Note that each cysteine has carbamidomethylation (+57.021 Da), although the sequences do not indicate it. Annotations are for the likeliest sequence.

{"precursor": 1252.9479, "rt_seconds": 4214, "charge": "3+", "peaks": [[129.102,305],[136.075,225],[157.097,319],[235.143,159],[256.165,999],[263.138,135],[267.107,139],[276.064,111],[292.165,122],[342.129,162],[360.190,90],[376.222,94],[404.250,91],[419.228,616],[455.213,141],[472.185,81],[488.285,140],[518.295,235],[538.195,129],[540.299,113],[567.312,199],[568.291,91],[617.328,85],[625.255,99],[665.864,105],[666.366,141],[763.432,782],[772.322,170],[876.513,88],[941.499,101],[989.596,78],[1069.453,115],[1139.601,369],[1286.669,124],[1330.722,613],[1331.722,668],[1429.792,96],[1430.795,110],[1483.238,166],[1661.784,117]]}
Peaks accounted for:
- 129.102: a1+
- 136.075: imm(Y)
- 157.097: b1+
- 235.143: int(VY-CO)
- 256.165: b2+
- 263.138: int(VY)
- 276.064: int(CD)
- 292.165: int(YK)
- 342.129: int(PED)
- 360.190: int(YVP)
- 404.250: y3+
- 419.228: b3+
- 455.213: int(PEDL)
- 472.185: int(VCDP)
- 488.285: int(PVYK)
- 518.295: b4+
- 538.195: int(YVCD)
- 567.312: y4+
- 617.328: int(PVYKE)
- 665.864: y11++
- 666.366: y11++ isotope
- 763.432: y6+
- 876.513: y7+
- 989.596: y8+
- 1330.722: y11+
- 1331.722: y11+ isotope
- 1429.792: y12+
- 1430.795: y12+ isotope
Top candidate: (+43.01)-LVYVCDPVLGDKWDGEGSMYVPEDLLPVYKEK
Certainty: good
Other possibilities: n/a
Formula: C171H258N38O53S2
Calculated monoisotopic mass: 3755.8103 Da
Precursor error: +3.1 ppm
Share of listed intensity explained: 81%
Backbone bonds with an ion: 11 of 31
Protein match: Pyridoxal kinase (PDXK, O00764)
Protein positions: 108-139
Protein's organism: Homo sapiens
Order not fixed by the main ion series: C5-Y20, P22-D24, P27-V28, K30-K32

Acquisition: The biological source of the sample is Homo sapiens. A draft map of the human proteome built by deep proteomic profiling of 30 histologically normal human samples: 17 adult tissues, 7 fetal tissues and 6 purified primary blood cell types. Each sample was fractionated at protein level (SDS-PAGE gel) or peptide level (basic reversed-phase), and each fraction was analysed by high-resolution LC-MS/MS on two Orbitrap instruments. The sample: clinical group: histologically normal; time: fetal; material: testis; extract: basic reversed-phase peptide fractionation; method: basic reversed-phase fractionation, LTQ Orbitrap Elite; fraction: 26. Digested with trypsin. The technique used to fragment the peptides was HCD.